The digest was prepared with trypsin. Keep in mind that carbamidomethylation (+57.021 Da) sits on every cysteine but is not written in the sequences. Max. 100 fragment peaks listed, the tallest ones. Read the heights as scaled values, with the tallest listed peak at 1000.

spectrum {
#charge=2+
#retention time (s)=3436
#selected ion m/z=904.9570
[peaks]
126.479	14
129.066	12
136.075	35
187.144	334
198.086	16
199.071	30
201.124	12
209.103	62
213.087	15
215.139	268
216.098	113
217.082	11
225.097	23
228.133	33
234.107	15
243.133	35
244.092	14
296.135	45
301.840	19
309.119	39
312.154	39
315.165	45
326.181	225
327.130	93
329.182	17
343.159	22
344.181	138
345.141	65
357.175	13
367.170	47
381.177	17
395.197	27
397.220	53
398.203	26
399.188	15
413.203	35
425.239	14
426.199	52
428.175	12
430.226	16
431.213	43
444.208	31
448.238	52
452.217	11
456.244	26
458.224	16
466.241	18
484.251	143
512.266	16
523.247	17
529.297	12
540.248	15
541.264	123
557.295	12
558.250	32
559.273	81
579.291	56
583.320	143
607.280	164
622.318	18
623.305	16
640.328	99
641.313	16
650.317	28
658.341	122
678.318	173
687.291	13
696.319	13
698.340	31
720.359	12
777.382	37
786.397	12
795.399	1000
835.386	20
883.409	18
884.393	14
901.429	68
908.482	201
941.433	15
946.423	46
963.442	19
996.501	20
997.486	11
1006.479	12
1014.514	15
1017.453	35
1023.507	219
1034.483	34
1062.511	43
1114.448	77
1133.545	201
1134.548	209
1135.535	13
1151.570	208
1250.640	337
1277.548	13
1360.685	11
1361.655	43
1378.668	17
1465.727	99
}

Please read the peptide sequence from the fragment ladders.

Precursor record: m/z 904.9570 | charge 2+ | neutral mass 1807.899 Da.

The y ions, taken from the C-terminus, build up from water plus a proton (19.018):
y ion 326.181: +307.163 = an unread stretch
y ion 397.220: +71.039 = A
y ion 484.251: +87.031 = S
y ion 583.320: +99.069 = V
y ion 698.340: +115.020 = D
y ion 795.399: +97.059 = P
y ion 908.482: +113.083 = L/I
y ion 1023.507: +115.025 = D
y ion 1151.570: +128.063 = Q
y ion 1250.640: +99.070 = V
y ion 1465.727: +215.087 = possibly N + T, or Q + S (order not shown)
Difference between MH+ and the last y ion: 343.18 = an unread stretch

Here is the b series, read from the N-terminus and starting from a proton (1.007):
b2 215.139: +214.132 = possibly L/I + T (order not shown)
b3 344.181: +129.042 = E
b4 431.213: +87.032 = S
b5 559.273: +128.060 = Q
b6 658.341: +99.068 = V
b7 786.397: +128.056 = Q
b8 901.429: +115.032 = D
b9 1014.514: +113.085 = L/I

Putting the steps together: [214.132]ESQVQDLPDVSA[307.163]. This is not a full sequence. Mass does not tell L from I, so L stands for either.

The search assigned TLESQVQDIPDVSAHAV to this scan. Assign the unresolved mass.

The gap of 214.132 is TL, calculated 214.132.
The gap of 307.163 is HAV, calculated 307.164.
Total: 1807.895 Da calculated, 1807.899 Da from the precursor.

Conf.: 99%
Peak annotations:
- y3+, 326.181
- y4+, 397.220
- y5+, 484.251
- y6+, 583.320
- y7+, 698.340
- y8+, 795.399
- y8++, 398.203
- y9+, 908.482
- y10+, 1023.507
- y11+, 1151.570
- y12+, 1250.640
- y14+, 1465.727
- b2+, 215.139
- b3+, 344.181
- b4+, 431.213
- b5+, 559.273
- b6+, 658.341
- b7+, 786.397
- b8+, 901.429
- b9+, 1014.514
- y5-H2O+, 466.241
- y8-H2O+, 777.382
- y11-NH3+, 1134.548
- y13-H2O+, 1360.685
- b4-H2O+, 413.203
- b5-H2O+, 541.264
- b6-H2O+, 640.328
- b6-NH3+, 641.313
- b8-H2O+, 883.409
- b8-NH3+, 884.393
- b9-H2O+, 996.501
- b9-NH3+, 997.486
- a2+, 187.144
- SQ-H2O internal, 198.086
- ES-H2O internal, 199.071
- AH internal, 209.103
- PD internal, 213.087
- SQ internal, 216.098
- ES internal, 217.082
- QV internal, 228.133
- LE internal, 243.133
- QD internal, 244.092
- SAH internal, 296.135
- PDV internal, 312.154
- SQV internal, 315.165
- ESQ-H2O internal, 327.130
- VQD internal, 343.159
- ESQ internal, 345.141
- QDI internal, 357.175
- SAHA internal, 367.170
- PDVS internal, 399.188
- IPDV internal, 425.239
- ESQV internal, 444.208
- VQDI internal, 456.244
- LESQ internal, 458.224
- PDVSAH internal, 607.280